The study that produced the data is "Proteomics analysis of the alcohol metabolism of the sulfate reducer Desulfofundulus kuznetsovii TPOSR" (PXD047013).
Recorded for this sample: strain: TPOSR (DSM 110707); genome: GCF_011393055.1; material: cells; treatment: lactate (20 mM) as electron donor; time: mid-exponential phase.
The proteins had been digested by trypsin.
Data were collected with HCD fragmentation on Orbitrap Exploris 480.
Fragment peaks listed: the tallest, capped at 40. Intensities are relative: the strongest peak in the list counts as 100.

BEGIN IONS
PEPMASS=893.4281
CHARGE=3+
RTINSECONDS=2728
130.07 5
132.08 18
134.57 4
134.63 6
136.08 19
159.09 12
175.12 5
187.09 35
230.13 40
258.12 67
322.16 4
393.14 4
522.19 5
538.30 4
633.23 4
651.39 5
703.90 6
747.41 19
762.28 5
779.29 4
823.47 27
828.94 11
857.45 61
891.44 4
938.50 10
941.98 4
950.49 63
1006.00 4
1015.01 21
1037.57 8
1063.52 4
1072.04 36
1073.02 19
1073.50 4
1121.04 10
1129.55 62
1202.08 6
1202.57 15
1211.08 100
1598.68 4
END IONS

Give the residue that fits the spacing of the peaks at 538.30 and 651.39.
Gap 113.09: leucine or isoleucine (L/I), residue mass 113.08.

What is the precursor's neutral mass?
The calculation (m/z − 1.00728) × 3 returns 2677.262 Da.

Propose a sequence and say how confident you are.
AWYDNEWGYSNRVVDTALYLSR, firm, 99%

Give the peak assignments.
1211.08	y_20^2
258.12	b_2
950.49	y_16^2
1129.55	y_19^2
857.45	y_15^2
230.13	a_2
1072.04	y_18^2
823.47	y_7
1015.01	y_17^2
747.41	y_13^2
136.08	immonium Y
1202.57	y_20-NH3^2
159.09	immonium W
828.94	y_14^2
938.50	y_8
1121.04	y_19-NH3^2
1037.57	y_9
1202.08	y_20-H2O^2
703.90	y_12^2
651.39	y_5
175.12	y_1
522.19	int(YDNE)
762.28	b_6-NH3
538.30	y_4
1063.52	y_18-NH3^2
633.23	b_5-NH3
941.98	y_16-NH3^2
393.14	int(YDN)
1006.00	y_17-H2O^2

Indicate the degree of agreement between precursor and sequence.
The m/z should be 893.4260 in theory, so the error is +2.4 ppm.